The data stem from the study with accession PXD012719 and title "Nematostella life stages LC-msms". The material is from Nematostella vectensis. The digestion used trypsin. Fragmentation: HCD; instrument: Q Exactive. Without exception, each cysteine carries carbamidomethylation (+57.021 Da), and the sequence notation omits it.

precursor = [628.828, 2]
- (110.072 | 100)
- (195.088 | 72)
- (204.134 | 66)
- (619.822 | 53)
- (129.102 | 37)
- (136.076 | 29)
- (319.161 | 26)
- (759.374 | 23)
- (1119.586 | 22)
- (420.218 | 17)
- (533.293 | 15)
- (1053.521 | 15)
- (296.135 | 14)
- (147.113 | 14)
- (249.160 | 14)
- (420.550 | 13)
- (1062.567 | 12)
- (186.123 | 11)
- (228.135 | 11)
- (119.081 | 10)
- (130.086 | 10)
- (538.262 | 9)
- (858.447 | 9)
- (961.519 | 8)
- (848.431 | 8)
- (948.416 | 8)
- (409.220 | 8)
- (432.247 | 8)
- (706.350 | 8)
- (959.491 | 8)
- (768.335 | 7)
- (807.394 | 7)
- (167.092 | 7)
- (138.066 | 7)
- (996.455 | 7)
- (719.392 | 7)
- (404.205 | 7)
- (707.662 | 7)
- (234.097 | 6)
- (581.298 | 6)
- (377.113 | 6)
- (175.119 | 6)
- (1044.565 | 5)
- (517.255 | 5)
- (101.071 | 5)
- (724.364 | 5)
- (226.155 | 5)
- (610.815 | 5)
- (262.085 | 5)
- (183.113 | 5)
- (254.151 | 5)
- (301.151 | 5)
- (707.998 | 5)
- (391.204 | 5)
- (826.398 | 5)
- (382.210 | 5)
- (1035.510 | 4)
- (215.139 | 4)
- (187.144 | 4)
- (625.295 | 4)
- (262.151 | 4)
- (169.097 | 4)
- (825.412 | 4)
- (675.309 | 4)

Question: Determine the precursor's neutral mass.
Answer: Neutral mass: 1255.641 Da; formula: (m/z − 1.00728) × 2.

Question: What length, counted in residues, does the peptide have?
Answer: It contains 12 residues.

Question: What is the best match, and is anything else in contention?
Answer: HGTIESVTLDGK (prob. 99%)

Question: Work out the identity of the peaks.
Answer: imm H (110.07), y1-H2O (129.10), y1-NH3 (130.09), y1 (147.11), a2 (167.09), y2-H2O (186.12), internal TI-CO (187.14), b2 (195.09), y2 (204.13), internal TI (215.14), b3 (296.14), y3-H2O (301.15), y3 (319.16), b4-H2O (391.20), b8-H2O++ (404.21), b4 (409.22), y4 (432.25), y5 (533.29), b5 (538.26), prec-H2O++ (619.82), b6 (625.30), b7-H2O (706.35), y7 (719.39), b7 (724.36), b8-H2O (807.39), b8 (825.41), y8 (848.43), y9 (961.52), b10-H2O (1035.51), y10-H2O (1044.57), b10 (1053.52), y10 (1062.57), y11 (1119.59)

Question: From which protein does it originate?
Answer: EGF-like domain-containing protein (NEMVEDRAFT_v1g61732, A7RIK9), residues 263 to 274.

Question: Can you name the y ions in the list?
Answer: y1, y2, y3, y4, y5, y7, y8, y9, y10 and y11.

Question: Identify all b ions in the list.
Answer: b2, b3, b4, b5, b6, b7, b8 and b10.

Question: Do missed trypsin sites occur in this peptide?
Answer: No.